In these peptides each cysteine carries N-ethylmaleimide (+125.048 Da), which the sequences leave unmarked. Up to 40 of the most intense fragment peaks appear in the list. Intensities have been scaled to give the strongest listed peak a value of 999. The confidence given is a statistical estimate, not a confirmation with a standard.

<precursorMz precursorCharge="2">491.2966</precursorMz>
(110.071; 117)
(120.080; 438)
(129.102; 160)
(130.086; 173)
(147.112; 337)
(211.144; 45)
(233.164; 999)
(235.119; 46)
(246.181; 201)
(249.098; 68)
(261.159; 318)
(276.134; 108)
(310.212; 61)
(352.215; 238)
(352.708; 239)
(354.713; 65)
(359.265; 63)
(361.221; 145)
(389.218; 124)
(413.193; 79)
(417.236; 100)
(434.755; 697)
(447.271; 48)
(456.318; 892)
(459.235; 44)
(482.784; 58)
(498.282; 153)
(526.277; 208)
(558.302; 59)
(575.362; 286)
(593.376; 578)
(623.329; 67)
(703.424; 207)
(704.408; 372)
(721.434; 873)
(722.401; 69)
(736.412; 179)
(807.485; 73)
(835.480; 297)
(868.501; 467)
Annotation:
147.112  y1 +K
246.181  y2 +V
359.265  y3 +I
456.318  y4 +P
593.376  y5 +H
721.434  y6 +Q
361.221  y6++
868.501  y7 +F
434.755  y7++
261.159  b2 +LF
389.218  b3 +Q
526.277  b4 +H
623.329  b5 +P
736.412  b6 +I
835.480  b7 +V
129.102  y1-H2O
130.086  y1-NH3
704.408  y6-NH3
352.708  y6-NH3++
233.164  a2
498.282  a4
807.485  a7
482.784  prec-NH3++
211.144  int PI
235.119  int HP
276.134  int FQ
310.212  int PIV
413.193  int FQH
447.271  int HPIV
110.071  immonium H
120.080  immonium F
Match: LFQHPIVK, 0.99
Modifications: none
Elemental formula: C48H76N12O10
Monoisotopic mass: 980.5807 Da
Precursor mass error: -2.1 ppm
Cleavages seen: 7 of 7
Source protein: Xylose reductase (FGENESH: predicted gene_11.74, A0A0K3CLY8)
Taxon: Rhodotorula toruloides
Precursor neutral mass: 980.579 Da
Residues whose order the peaks leave open: none

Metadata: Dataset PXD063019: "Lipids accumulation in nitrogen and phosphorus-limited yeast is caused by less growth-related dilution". The study's record names Yarrowia lipolytica and Rhodotorula toruloides. Protease for the digest: trypsin. Fragmentation used: HCD.